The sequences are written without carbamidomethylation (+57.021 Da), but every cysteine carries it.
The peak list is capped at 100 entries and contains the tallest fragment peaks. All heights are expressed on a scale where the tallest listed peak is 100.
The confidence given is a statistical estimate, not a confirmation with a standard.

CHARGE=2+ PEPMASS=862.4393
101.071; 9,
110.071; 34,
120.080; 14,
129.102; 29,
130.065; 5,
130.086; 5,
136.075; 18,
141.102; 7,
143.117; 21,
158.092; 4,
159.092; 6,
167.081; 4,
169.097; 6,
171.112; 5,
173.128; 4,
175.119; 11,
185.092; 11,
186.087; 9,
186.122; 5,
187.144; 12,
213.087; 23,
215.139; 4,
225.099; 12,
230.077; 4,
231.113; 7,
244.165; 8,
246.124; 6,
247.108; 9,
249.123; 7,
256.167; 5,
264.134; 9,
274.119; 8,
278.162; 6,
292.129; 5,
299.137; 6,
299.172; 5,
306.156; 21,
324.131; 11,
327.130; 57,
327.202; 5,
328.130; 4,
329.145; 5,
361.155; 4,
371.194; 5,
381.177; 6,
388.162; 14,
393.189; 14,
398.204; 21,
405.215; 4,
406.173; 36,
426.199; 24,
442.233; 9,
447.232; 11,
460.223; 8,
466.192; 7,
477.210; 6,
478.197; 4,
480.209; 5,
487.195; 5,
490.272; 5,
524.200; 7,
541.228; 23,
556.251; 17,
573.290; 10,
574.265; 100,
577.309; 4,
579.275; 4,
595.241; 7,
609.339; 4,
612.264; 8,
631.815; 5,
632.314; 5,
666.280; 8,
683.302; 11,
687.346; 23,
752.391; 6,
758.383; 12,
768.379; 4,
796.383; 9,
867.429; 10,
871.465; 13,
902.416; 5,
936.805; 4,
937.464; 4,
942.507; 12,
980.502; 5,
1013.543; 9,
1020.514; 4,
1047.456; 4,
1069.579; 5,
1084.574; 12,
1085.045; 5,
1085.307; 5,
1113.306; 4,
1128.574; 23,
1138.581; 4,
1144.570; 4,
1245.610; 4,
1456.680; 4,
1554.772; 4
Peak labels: 406.173: y3, 477.210: y4, 574.265: y5, 687.346: y6, 758.383: y7, 871.465: y8, 942.507: y9, 1013.543: y10, 1128.574: y11, 171.112: b2, 388.162: y3-18, 556.251: y5-18, 768.379: y15-18^2, 480.209: b5-17, 579.275: b6-17, 143.117: a2, 256.167: internal AAL, 306.156: internal PAH, 327.130: internal PDN, 327.202: internal AALA, 329.145: internal DNV, 371.194: internal DAAL, 393.189: internal PAHS, 426.199: internal PDNV, 541.228: internal PDNVD, 612.264: internal PDNVDA, 110.071: imm H, 136.075: imm Y
Candidate: GIPDNVDAALALPAHSY (confident, 99%)
Mods: none
Error: +3.7 ppm
Protein match: Vitronectin (VTN, A0A6J2FMH5)
Measured neutral mass: 1722.864 Da
Peptide ends: one end was not made by the enzyme
Stretches of unproven order: G1-I2, P3-V6, H15-Y17

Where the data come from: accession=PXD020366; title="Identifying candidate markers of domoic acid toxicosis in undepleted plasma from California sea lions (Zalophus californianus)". Derived from Zalophus californianus. Re-analysis of undepleted plasma from California sea lions with or without chronic domoic acid toxicosis, to find candidate protein markers of the disease. 31 plasma samples (14 with toxicosis, 17 without) were analysed in randomized order by label-free shotgun proteomics, with a pooled sample as technical replicate. The enzyme used for digestion was trypsin. Which instrument? Orbitrap Fusion Lumos.